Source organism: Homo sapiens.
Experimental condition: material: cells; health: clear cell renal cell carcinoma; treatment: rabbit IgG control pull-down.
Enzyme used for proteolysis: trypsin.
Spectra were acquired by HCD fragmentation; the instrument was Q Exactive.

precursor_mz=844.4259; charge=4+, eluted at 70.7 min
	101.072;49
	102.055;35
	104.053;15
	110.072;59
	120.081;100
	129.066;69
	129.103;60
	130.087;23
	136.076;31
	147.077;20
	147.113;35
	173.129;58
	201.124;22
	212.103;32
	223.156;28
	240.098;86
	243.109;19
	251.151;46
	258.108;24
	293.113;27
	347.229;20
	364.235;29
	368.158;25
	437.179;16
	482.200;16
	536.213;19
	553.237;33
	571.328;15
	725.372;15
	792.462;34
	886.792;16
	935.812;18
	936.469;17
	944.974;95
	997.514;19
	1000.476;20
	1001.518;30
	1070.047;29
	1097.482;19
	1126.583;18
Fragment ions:
147.113,y1
347.229,y3
792.462,y7
725.372,y12++
944.974,y16++
1001.518,y17++
1070.047,y18++
1126.583,y19++
258.108,b2
129.103,y1-H2O
130.087,y1-NH3
936.469,y16-NH3++
240.098,b2-H2O
368.158,b3-H2O
482.200,b4-H2O
553.237,b5-H2O
102.055,a1
173.129,internal SL-CO
201.124,internal SL
212.103,internal PN
223.156,internal LH-CO
243.109,internal QN
251.151,internal LH
293.113,internal YE
364.235,internal ILH
101.072,imm Q
110.072,imm H
120.081,imm F
136.076,imm Y
Call: EQQNAFYEILHLPNLN(+0.98)EEQRN(+0.98)GFIQSLK - 45%; alternatively EQQNAFYEILHLPN(+0.98)LNEEQRN(+0.98)GFIQSLK - 35%
Too few site-determining ions to place the modification firmly.
Measured neutral mass: 3373.674 Da